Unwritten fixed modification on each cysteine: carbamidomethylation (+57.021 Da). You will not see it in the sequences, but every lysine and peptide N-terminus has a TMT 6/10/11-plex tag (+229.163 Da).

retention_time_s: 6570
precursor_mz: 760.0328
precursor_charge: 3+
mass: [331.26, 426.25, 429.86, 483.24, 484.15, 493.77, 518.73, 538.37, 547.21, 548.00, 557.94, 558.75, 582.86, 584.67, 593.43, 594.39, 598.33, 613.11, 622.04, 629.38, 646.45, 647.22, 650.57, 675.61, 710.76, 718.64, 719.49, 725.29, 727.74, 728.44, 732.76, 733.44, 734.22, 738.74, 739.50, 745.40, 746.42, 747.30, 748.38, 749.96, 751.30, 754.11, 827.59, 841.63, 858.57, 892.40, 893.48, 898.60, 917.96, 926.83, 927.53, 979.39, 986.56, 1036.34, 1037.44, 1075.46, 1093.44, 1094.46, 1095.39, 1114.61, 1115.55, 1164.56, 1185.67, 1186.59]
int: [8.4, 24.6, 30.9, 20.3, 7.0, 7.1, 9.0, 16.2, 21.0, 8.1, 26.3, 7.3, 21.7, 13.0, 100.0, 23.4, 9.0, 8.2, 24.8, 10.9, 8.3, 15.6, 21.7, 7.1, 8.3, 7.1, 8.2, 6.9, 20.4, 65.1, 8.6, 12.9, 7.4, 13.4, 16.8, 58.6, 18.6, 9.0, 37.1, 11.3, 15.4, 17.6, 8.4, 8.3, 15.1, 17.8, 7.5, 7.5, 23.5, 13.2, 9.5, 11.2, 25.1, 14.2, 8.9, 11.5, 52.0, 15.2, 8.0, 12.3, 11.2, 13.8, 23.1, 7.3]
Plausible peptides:
- TPMSVLQQAGGSM[+15.9949]M[+15.9949]DGPGPR - 99%
Mass error: +0.5 ppm; Matched intensity: 58%; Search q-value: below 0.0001; Protein match: Serine/arginine repetitive matrix protein 2 (SRRM2, Q9UQ35); Position in protein: 2144-2163; Protein's organism: Homo sapiens; Order not shown by the fragments: P2-L6, P17-R20
Fragment matches: 426.25 y(4) | 483.24 y(5) | 598.33 y(6) | 892.40 y(8) | 979.39 y(9) | 1036.34 y(10) | 518.73 y(10)(2+) | 1093.44 y(11) | 547.21 y(11)(2+) | 1164.56 y(12) | 582.86 y(12)(2+) | 710.76 y(14)(2+) | 331.26 b(1) | 858.57 b(6) | 429.86 b(6)(2+) | 986.56 b(7) | 493.77 b(7)(2+) | 1114.61 b(8) | 1185.67 b(9) | 593.43 b(9)(2+) | 622.04 b(10)(2+) | 650.57 b(11)(2+) | 898.60 b(15)(2+) | 926.83 b(16)(2+) | 1075.46 y(11)-H2O | 745.40 b(5) or y(7) | 754.11 precursor-H2O(3+) | 484.15 y(5) iso1 | 893.48 y(8) iso1 | 1037.44 y(10) iso1 | 1094.46 y(11) iso1 | 1186.59 b(9) iso1

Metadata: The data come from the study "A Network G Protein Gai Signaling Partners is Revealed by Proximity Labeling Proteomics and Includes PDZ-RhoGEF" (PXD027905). The analysed material came from Homo sapiens. Protease: trypsin. For these measurements the instrument was Orbitrap Fusion and fragmentation was done by CID. Low-resolution MS/MS; allow 0.5 m/z on fragment masses.